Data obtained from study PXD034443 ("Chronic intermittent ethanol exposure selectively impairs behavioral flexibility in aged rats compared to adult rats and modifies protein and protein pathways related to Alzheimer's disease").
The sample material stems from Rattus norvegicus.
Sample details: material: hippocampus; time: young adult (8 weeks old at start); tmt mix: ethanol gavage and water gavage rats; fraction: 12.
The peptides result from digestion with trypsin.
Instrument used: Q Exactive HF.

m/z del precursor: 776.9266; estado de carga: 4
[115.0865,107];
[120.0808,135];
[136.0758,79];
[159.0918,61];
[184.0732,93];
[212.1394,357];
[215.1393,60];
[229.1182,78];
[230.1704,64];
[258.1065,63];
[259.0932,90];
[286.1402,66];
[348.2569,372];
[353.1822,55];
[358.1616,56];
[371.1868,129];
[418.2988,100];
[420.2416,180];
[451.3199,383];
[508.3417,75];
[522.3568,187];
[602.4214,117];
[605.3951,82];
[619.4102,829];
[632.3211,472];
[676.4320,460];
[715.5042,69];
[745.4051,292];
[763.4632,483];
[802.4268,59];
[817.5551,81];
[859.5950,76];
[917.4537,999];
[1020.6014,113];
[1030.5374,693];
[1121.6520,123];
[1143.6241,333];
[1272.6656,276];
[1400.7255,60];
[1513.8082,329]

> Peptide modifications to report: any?
Yes, the peptide bears a TMTpro tag on the N-terminus and a TMTpro tag on K24.

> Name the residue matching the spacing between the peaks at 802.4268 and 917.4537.
The residue mass of aspartate (D) is 115.0269, which matches the gap of 115.0269.

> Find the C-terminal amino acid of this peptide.
Residue: lysine (K).

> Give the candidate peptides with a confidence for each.
#1 (+304.21)-DPDIGDLLEQLVEEITGSLSGPAK(+304.21) (0.99)

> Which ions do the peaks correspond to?
215.1393  internal IT
229.1182  internal DI
258.1065  internal EQ
259.0932  internal EE
286.1402  internal DIG
358.1616  internal VEE
420.2416  b1
451.3199  y1
522.3568  y2
619.4102  y3
632.3211  b3
676.4320  y4
745.4051  b4
763.4632  y5
802.4268  b5
917.4537  b6
1020.6014  y8
1030.5374  b7
1121.6520  y9
1143.6241  b8
1272.6656  b9
1400.7255  b10
1513.8082  b11

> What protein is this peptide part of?
Phosphatidylinositol 4-kinase alpha (Pi4ka, O08662), residues 1699 to 1722; it is shared, with other genes numbering 1.